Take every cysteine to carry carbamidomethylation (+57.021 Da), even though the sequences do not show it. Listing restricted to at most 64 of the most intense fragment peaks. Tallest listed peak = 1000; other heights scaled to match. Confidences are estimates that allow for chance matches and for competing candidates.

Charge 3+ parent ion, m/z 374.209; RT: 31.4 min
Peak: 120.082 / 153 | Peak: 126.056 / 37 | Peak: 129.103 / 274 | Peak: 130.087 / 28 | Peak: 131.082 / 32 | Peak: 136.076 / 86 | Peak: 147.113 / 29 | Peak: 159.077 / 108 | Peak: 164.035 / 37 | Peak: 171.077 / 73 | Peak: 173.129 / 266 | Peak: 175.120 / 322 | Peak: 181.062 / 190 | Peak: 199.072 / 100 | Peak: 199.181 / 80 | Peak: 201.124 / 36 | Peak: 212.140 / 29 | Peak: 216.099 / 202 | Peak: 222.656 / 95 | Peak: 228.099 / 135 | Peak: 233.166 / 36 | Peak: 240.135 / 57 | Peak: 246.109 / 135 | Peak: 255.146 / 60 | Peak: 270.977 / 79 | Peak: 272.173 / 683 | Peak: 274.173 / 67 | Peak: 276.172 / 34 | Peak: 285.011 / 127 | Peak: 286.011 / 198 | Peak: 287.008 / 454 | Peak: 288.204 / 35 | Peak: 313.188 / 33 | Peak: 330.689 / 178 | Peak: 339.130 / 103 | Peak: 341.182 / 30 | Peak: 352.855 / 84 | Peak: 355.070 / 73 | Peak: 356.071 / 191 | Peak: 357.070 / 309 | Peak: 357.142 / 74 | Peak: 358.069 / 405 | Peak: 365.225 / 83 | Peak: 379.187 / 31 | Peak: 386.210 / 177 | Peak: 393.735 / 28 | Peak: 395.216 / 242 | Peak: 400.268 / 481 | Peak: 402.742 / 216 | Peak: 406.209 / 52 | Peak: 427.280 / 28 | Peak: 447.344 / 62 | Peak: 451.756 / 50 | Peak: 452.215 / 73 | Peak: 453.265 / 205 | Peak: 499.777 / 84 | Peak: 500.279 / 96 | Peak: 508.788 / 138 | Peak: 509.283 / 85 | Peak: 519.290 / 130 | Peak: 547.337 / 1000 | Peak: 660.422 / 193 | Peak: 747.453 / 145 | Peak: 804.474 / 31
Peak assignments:
- imm F, 120.082
- int TG-CO, 131.082
- int TG, 159.077
- int SL-CO, 173.129
- y1, 175.120
- b2-NH3, 199.072
- int SL, 201.124
- b2, 216.099
- int TGS-H2O, 228.099
- int TGS, 246.109
- y2-NH3, 255.146
- y2, 272.173
- y4++, 274.173
- int FK, 276.172
- b4-NH3, 357.142
- y6-H2O++, 365.225
- y7-H2O++, 393.735
- y3, 400.268
- y7++, 402.742
- y8++, 453.265
- y4, 547.337
- y5, 660.422
- y6, 747.453
- y7, 804.474
Suggested sequence: SQTGSLFKPR
Est. probability: 0.99
PTMs: none | Molecular formula: C49H81N15O15 | Monoisotopic mass: 1119.6037 Da | Protein: Small ribosomal subunit protein mS29 (DAP3, P51398) | Organism: Homo sapiens | Order not fixed by the main ion series: S1-Q2

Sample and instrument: Derived from Homo sapiens. Fragmentation used: HCD.